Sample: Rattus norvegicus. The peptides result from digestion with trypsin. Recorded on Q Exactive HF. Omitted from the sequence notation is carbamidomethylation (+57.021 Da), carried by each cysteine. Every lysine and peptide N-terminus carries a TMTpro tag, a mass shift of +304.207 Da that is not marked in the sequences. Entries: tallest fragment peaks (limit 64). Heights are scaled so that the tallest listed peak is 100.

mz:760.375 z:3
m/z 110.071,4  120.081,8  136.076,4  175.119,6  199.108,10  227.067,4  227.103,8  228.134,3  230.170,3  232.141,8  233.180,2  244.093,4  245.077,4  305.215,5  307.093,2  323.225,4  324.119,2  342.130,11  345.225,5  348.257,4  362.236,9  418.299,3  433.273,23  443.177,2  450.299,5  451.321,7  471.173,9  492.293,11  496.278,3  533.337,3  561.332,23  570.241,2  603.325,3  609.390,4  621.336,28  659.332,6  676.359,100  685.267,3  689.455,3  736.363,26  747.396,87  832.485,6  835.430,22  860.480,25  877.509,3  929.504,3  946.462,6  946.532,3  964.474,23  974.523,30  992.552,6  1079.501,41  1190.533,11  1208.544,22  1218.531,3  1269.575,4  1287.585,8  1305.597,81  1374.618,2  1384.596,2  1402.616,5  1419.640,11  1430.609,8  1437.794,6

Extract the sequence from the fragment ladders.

With a charge of 3+, the precursor at m/z 760.375 amounts to 2278.103 Da as a neutral molecule.

y series (read from the C-terminus; start 19.018, water plus a proton):
y1 175.119: +156.101 = R
y2 232.141: +57.022 = G
y3 345.225: +113.084 = L/I
y4 492.293: +147.068 = F
y5 621.336: +129.043 = E
y6 736.363: +115.027 = D
y7 835.430: +99.067 = V
y8 964.474: +129.044 = E
y9 1079.501: +115.027 = D
y10 1208.544: +129.043 = E
y11 1305.597: +97.053 = P
y12 1419.640: +114.043 = N
Step from the last y ion to MH+: 859.47 = residues left unassigned

Take a proton (1.007) as the start and read the b series from the N-terminus:
b1 362.236: +361.229 = G with the terminal +304.21
b2 433.273: +71.037 = A
b3 561.332: +128.059 = Q
b4 676.359: +115.027 = D
b5 747.396: +71.037 = A
b6 860.480: +113.084 = L/I
b7 974.523: +114.043 = N

Matched peptide: GAQDALNPEDEVDEFLGR. Calculated mass: 2278.104 Da. Caveat: nothing in these steps tells L from I.

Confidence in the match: near certain
Assigned peaks:
  676.359 b4+
  747.396 b5+
  1305.597 y11+
  1079.501 y9+
  974.523 b7+
  621.336 y5+
  736.363 y6+
  860.480 b6+
  433.273 b2+
  561.332 b3+
  964.474 y8+
  835.430 y7+
  1208.544 y10+
  342.130 PED internal
  492.293 y4+
  1190.533 y10-H2O+
  1419.640 y12+
  199.108 PE-CO internal
  471.173 PEDE internal
  362.236 b1+
  1287.585 y11-H2O+
  227.103 PE internal
  120.081 imm. F
  232.141 y2+
  946.462 y8-H2O+
  659.332 b4-NH3+
  175.119 y1+
  832.485 a6+
  305.215 intact tag
  345.225 y3+
  1402.616 y12-NH3+
  227.067 ED-H2O internal
  244.093 QD internal
  245.077 ED internal
  228.134 LN internal
  603.325 y5-H2O+
  946.532 a7+
  685.267 PEDEVD internal
  533.337 a3+
  324.119 PED-H2O internal
  570.241 PEDEV internal